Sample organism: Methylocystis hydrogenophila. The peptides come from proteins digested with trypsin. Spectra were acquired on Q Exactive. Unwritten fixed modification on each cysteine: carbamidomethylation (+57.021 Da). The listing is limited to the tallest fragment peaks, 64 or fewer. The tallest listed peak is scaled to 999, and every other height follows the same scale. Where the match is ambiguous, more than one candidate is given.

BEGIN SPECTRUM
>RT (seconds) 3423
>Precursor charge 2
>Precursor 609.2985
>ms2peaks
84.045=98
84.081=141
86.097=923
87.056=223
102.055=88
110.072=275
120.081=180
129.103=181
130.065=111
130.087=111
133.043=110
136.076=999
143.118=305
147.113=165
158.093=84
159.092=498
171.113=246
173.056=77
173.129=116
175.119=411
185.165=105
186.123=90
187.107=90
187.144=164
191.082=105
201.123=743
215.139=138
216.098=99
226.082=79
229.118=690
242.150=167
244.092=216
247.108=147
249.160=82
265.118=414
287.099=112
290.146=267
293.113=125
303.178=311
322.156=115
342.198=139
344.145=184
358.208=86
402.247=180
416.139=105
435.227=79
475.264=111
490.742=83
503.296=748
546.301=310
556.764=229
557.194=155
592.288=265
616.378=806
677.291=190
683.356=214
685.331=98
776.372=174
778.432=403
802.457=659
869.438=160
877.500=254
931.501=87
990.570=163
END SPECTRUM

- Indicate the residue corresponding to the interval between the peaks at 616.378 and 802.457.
  A residue mass of 186.079, that of tryptophan (W), matches the observed gap of 186.079.

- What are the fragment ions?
  L/I immonium at 86.097, y6 at 616.378, y5 at 503.296, y7 at 802.457, W immonium at 159.092, y1 at 175.119, y3 at 303.178, N immonium at 87.056, y4 at 402.247, b3 at 287.099, b4 at 416.139, E-H2O immonium at 84.045, E immonium at 102.055, y8 at 931.501, y1-NH3 at 158.093, b2 at 173.056

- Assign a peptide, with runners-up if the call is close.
  GDNEWITVGAR (prob. 0.99)

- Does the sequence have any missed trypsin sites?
  It has none.